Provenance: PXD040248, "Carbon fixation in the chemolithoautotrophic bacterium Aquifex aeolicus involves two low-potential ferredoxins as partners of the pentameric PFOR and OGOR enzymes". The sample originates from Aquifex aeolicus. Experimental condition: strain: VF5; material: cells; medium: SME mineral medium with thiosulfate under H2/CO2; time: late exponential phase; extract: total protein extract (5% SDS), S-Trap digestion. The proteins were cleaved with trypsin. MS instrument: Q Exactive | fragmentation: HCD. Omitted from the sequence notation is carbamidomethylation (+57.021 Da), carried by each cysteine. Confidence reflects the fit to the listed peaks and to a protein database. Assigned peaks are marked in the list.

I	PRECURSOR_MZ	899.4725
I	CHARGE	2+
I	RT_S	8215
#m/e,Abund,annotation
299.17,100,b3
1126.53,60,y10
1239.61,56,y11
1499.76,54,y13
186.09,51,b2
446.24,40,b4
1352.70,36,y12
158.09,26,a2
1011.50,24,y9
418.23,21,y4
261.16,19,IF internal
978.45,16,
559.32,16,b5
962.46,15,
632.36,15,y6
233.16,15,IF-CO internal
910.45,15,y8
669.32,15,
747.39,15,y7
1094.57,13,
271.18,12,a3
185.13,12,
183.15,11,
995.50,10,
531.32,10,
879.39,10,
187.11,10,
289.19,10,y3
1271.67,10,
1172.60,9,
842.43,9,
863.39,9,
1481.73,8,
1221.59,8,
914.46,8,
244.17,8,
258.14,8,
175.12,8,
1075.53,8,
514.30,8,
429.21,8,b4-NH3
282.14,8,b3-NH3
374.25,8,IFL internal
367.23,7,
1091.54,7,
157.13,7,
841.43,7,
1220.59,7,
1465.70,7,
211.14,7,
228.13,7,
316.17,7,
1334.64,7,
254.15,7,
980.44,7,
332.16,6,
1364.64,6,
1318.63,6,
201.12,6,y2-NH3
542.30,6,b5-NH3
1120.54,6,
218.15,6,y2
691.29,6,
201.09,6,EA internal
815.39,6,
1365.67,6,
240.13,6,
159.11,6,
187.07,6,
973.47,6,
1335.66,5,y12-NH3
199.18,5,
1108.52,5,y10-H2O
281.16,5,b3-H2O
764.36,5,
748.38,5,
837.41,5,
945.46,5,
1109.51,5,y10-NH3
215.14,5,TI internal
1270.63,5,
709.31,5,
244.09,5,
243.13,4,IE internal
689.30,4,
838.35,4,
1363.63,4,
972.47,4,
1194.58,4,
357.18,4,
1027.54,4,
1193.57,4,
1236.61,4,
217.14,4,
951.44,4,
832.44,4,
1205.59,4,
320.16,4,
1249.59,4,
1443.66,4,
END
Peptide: NAIFLIDTYDTIEAAK
Certainty: fairly confident
Elemental formula: C82H128N18O27
Monoisotopic mass: 1796.9196 Da
Intensity explained: 58%
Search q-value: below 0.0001
Protein match: Nicotinate phosphoribosyltransferase (aq_1056, O67155)
Residues: 221-236
Measured neutral mass: 1796.930 Da
Order taken from the database: N1-A2, T11-I12, A15-K16
Likely co-fragmented peptide: ALMFNEIVDEEIAM(ox)R (2+, m/z 898.93): y1 (175.12); b2 (185.13); b3 (316.17); y6 (764.36); y7 (879.39); y8 (978.45); y9 (1091.54); y10 (1220.59)